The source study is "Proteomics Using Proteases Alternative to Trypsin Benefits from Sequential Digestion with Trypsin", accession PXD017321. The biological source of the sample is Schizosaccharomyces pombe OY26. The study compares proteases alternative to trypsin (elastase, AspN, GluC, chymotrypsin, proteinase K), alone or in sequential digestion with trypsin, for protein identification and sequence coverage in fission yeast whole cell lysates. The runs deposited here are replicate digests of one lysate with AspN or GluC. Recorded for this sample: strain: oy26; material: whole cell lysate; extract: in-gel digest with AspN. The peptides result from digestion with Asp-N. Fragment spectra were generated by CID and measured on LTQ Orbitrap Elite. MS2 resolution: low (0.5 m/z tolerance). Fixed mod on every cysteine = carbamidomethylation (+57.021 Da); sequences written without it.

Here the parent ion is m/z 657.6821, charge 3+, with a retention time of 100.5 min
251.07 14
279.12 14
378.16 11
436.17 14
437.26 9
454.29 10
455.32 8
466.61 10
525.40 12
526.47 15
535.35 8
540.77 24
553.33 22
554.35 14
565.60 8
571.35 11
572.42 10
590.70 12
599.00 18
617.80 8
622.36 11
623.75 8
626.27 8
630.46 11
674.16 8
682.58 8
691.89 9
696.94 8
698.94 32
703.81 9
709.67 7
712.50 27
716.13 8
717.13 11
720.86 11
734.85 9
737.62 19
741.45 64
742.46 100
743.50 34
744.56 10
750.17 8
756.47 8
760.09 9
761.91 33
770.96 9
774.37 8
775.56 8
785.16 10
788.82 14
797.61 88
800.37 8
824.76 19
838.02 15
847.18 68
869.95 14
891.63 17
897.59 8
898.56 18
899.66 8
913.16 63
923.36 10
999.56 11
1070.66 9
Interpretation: DYVAVKVPQFSFSRLSGA
ID confidence: near certain
Formula: C91H139N23O26
Precursor error: -0.9 ppm
Share of listed intensity explained: 35%
Backbone bonds with an ion: 10 of 17
From protein: Multifunctional protein ura1 (ura1, Q09794)
Residues: 1339-1356
Observed mass: 1970.024 Da
Stretches of unproven order: D1-Y2, K6-V7, P8-F10, S13-L15, G17-A18
Annotated peaks:
590.70  y6
737.62  y7
824.76  y8
599.00  y11^2+
712.50  y13^2+
761.91  y14^2+
797.61  y15^2+
847.18  y16^2+
279.12  b2
775.56  b7
869.95  b15^2+
913.16  b16^2+
682.58  b12-H2O^2+